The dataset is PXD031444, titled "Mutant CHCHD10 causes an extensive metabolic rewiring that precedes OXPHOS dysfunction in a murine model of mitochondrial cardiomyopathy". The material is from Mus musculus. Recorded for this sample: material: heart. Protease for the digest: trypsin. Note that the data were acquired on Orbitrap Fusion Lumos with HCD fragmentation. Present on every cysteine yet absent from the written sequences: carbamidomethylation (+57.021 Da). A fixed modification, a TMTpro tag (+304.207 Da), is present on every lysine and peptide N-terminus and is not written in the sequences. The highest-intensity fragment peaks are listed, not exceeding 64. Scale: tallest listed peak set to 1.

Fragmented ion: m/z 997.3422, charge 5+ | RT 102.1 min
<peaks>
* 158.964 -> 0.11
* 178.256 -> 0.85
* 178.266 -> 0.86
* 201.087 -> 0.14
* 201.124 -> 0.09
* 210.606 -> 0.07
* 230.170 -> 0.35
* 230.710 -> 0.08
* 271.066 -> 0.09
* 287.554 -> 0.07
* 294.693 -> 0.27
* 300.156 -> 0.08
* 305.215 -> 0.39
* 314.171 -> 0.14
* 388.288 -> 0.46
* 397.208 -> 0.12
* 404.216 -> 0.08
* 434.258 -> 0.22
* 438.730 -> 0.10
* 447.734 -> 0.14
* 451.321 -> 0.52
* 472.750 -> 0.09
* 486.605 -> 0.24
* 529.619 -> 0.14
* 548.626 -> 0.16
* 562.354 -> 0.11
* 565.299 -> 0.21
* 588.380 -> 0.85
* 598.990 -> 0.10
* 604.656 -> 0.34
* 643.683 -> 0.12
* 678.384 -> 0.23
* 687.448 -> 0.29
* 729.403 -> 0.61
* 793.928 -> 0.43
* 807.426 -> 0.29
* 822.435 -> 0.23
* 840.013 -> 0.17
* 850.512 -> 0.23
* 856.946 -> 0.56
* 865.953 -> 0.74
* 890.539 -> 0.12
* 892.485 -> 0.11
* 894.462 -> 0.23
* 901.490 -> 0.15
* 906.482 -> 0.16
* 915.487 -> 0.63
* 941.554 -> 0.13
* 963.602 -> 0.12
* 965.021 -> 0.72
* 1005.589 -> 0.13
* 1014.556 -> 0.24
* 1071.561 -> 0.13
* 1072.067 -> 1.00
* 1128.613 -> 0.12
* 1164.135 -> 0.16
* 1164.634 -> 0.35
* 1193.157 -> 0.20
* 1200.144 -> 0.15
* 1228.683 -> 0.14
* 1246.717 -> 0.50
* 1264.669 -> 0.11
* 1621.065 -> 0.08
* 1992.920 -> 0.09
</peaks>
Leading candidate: EMIESMKEGSVVVDLAAEAGGNFETTKPGELYVHK
Confidence: almost certain
PTMs: only the fixed ones
Chemical formula: C196[13C]28H361N45[15N]8O68S2
Mass error: +3.7 ppm
Backbone bonds with an ion: 26 of 34
Protein: NAD(P) transhydrogenase, mitochondrial (Nnt, Q61941)
Neutral mass: 4981.675 Da
Peaks accounted for: 451.321 y1 | 588.380 y2 | 294.693 y2^2 | 687.448 y3 | 850.512 y4 | 963.602 y5 | 1246.717 y8 | 840.013 y9^2 | 890.539 y10^2 | 1005.589 y12^2 | 1193.157 y16^2 | 1228.683 y17^2 | 434.258 b1 | 565.299 b2 | 678.384 b3 | 807.426 b4 | 894.462 b5 | 729.403 b7^2 | 793.928 b8^2 | 822.435 b9^2 | 865.953 b10^2 | 915.487 b11^2 | 965.021 b12^2 | 1014.556 b13^2 | 1072.067 b14^2 | 1128.613 b15^2 | 1164.135 b16^2 | 856.946 b10-H2O^2 | 906.482 b11-H2O^2 | 201.087 internal AE | 300.156 internal DLA | 314.171 internal VVD | 397.208 internal PGEL | 562.354 internal KE | 305.215 intact tag | 1164.634 b16^2 13C